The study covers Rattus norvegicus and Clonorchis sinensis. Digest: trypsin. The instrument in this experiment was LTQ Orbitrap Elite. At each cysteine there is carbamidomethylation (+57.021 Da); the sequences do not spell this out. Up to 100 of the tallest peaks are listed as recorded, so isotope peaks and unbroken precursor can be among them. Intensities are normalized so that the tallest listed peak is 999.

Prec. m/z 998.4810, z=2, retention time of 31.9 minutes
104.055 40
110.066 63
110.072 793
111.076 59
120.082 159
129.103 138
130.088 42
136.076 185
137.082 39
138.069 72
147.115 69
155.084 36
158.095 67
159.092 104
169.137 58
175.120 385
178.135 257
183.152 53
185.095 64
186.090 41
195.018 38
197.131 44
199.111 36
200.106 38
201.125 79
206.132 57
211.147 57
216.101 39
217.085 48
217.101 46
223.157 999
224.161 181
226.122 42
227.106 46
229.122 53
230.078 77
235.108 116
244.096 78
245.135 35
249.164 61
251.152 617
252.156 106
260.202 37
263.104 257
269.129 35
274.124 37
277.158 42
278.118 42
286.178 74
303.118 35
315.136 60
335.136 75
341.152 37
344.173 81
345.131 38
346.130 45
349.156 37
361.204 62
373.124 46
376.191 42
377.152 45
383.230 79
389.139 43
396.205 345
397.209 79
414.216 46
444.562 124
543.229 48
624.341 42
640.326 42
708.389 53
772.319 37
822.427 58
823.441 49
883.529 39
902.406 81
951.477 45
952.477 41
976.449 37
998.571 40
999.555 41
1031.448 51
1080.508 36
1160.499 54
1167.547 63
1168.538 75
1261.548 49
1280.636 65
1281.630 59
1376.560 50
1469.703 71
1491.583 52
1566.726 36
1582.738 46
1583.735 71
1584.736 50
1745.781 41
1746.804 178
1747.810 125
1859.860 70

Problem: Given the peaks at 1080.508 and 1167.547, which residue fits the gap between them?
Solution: It works out to 87.039, which fits serine (S) (residue mass 87.032).

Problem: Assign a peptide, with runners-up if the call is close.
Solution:
#1 HLYNGMLSEENAYLWR | 99%

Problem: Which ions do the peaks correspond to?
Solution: 104.055 Imm-M; 110.072 Imm-H; 111.076 Imm-H 13C; 136.076 Imm-Y; 137.082 Imm-Y 13C; 158.095 y1-NH3; 159.092 Imm-W; 175.120 y1; 186.090 int NA; 201.125 int LS; 217.085 int SE; 223.157 a2; 224.161 a2 13C; 235.108 int AY; 244.096 int EN; 245.135 int ML; 251.152 b2; 252.156 b2 13C; 277.158 int LY; 335.136 int YNG; 344.173 y2-NH3; 361.204 y2; 396.205 b3-H2O; 397.209 b3-H2O 13C; 414.216 b3; 708.389 y5; 822.427 y6; 902.406 b15-H2O(2+); 951.477 y7; 952.477 y7 13C; 1080.508 y8; 1167.547 y9; 1280.636 y10; 1281.630 y10 13C; 1582.738 y13; 1583.735 y13 13C; 1584.736 y13 13C2; 1745.781 y14
Another precursor seems to contribute: FDLMDDTEEGYYNTER (2+), giving 263.104 b2; 376.191 b3; 1031.448 y8; 1160.499 y9; 1261.548 y10; 1376.560 y11